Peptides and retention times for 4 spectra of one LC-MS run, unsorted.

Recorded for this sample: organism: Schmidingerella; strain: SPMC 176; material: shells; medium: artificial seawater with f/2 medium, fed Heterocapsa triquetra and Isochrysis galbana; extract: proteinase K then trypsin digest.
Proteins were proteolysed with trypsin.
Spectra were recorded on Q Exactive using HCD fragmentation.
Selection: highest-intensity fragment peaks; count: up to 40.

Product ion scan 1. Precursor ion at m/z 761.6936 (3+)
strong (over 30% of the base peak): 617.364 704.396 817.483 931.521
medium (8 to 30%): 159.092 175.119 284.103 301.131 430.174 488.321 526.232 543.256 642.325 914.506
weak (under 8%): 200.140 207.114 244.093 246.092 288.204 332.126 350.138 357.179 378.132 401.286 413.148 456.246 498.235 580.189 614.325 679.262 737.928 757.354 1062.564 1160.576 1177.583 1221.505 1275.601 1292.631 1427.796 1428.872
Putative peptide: WNEIVDSFDDMNLSESLLR, almost certain, 99%
Fragment ions: {"y6": 704.396, "y7": 817.483, "y5": 617.364, "y8": 931.521, "y4": 488.321, "b3": 430.174, "W immonium": 159.092, "y1": 175.119, "b4": 543.256, "b2-NH3": 284.103, "y8-NH3": 914.506, "b4-NH3": 526.232, "b5": 642.325, "b2": 301.131, "int. NE": 244.093, "b3-NH3": 413.148, "y11": 1292.631, "b10": 1221.505, "b6": 757.354, "y9": 1062.564, "y2": 288.204, "int. NEI": 357.179, "y11-NH3": 1275.601, "int. DSF-H2O": 332.126, "y10": 1177.583, "y10-NH3": 1160.576, "int. FDD": 378.132, "int. NEIV": 456.246, "y3": 401.286, "int. MN": 246.092, "int. DSF": 350.138}
Elution time: 90.2 minutes

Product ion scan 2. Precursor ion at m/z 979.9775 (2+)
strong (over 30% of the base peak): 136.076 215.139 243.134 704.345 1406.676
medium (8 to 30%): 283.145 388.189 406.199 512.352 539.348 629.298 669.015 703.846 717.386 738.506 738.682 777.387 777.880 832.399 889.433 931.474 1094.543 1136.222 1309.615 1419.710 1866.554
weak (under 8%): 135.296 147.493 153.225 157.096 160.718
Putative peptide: EIYFPSQYVDQAELEK, almost certain, 99%
Fragment ions: {"y12": 1406.676, "Y immonium": 136.076, "b2": 243.134, "a2": 215.139, "y12(2+) 13C": 704.345, "b3": 406.199, "b3-H2O": 388.189, "y12(2+)": 703.846, "y7": 832.399, "y9": 1094.543, "y11": 1309.615, "y8": 931.474, "y13(2+)": 777.387, "y6": 717.386}
Elution time: 74.8 minutes

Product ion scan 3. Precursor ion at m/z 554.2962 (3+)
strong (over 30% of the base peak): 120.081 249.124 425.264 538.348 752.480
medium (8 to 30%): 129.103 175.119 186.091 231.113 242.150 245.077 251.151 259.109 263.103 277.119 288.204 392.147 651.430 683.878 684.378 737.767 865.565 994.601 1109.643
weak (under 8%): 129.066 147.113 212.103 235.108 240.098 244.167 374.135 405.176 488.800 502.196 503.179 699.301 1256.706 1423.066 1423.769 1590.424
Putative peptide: FEQFDELTLLHLR, almost certain, 99%
Fragment ions: {"F immonium": 120.081, "y6": 752.480, "a2": 249.124, "y3": 425.264, "y4": 538.348, "y5": 651.430, "y7": 865.565, "y9": 1109.643, "y11-NH3(2+)": 684.378, "b2": 277.119, "int. DE": 245.077, "y1": 175.119, "y8": 994.601, "int. FD": 263.103, "y11-H2O(2+)": 683.878, "y2": 288.204, "int. FDE": 392.147, "b2-H2O": 259.109, "int. LH": 251.151, "y10": 1256.706, "int. FDE-H2O": 374.135, "y8-H2O(2+)": 488.800, "int. FD-CO": 235.108, "b3": 405.176}
Elution time: 81.2 minutes

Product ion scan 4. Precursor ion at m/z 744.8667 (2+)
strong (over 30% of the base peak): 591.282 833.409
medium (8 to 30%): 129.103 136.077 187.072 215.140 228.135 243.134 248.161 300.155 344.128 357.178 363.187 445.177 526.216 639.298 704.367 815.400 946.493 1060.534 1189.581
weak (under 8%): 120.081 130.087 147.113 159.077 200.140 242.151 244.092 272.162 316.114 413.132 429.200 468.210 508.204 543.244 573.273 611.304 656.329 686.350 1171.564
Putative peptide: GEIENIELPMDTK, almost certain, 99%
Fragment ions: {"y5": 591.282, "y7": 833.409, "y6": 704.367, "b2": 187.072, "int. PMD": 344.128, "y9": 1060.534, "y2": 248.161, "int. EI": 243.134, "b5-NH3": 526.216, "int. IEN": 357.178, "y8": 946.493, "y7-H2O": 815.400, "b3": 300.155, "y3": 363.187, "y10": 1189.581, "y1-H2O": 129.103, "int. EI-CO": 215.140, "b6-NH3": 639.298, "int. PMDT": 445.177, "int. NI": 228.135, "a2": 159.077, "y5-H2O": 573.273, "y1": 147.113, "int. NI-CO": 200.140, "a3": 272.162, "b4": 429.200, "b5": 543.244, "int. EN": 244.092, "y6-H2O": 686.350, "b6": 656.329, "y10-H2O": 1171.564, "y1-NH3": 130.087}
Elution time: 70.9 minutes